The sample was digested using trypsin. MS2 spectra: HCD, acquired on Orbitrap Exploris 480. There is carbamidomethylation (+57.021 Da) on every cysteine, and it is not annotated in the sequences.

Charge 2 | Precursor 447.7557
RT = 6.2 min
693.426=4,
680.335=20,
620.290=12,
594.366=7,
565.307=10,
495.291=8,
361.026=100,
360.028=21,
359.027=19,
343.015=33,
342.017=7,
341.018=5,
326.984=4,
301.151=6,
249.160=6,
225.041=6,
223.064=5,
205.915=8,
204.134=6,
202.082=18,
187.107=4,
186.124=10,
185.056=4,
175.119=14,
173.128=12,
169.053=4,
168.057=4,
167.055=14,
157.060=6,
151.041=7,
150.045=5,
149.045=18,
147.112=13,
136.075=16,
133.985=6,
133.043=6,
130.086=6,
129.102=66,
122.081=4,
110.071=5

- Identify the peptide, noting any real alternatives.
  SNVVYGKK
Chance of being right: 95%

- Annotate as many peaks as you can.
  129.102: y1-H2O, 130.086: y1-NH3, 136.075: Imm-Y, 147.112: y1, 185.056: b2-NH3, 202.082: b2, 301.151: b3, 495.291: y4, 594.366: y5, 693.426: y6